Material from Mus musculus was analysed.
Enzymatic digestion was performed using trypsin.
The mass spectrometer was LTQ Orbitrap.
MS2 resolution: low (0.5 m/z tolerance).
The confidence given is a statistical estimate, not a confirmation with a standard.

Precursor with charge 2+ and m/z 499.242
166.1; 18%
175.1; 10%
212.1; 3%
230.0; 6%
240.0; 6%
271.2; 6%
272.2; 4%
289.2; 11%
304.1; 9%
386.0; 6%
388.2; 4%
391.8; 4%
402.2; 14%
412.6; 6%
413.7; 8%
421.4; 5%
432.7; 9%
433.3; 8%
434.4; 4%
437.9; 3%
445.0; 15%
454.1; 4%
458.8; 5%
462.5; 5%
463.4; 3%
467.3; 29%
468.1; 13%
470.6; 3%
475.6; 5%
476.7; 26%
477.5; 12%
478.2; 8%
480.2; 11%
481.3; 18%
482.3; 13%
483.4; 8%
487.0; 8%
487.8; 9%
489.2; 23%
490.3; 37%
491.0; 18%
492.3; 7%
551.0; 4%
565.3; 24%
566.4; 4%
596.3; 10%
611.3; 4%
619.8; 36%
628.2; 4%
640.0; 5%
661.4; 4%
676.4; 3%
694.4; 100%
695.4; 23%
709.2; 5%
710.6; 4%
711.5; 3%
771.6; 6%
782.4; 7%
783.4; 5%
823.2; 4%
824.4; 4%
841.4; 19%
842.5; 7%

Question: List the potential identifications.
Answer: [Carbamidomethyl]-VM[Oxidation]EYINR
Match probability: 90%

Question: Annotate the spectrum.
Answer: 175.1 (y1+), 289.2 (y2+), 402.2 (y3+), 565.3 (y4+), 694.4 (y5+), 841.4 (y6+), 304.1 (b2+), 596.3 (b4+), 271.2 (y2-H2O+), 676.4 (y5-H2O+), 824.4 (y6-NH3+), 490.3 (parent-H2O++), 566.4 (y4+ iso1), 695.4 (y5+ iso1), 842.5 (y6+ iso1)

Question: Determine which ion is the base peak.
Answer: At m/z 694.4 the ion is y5+, which denotes the last 5 residues (EYINR), charge 1+.

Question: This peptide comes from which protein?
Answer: Clathrin heavy chain 1 (Cltc, Q68FD5), residues 1040 to 1046; it is shared, with other genes numbering 1.

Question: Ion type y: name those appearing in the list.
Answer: y1, y2, y3, y4, y5 and y6.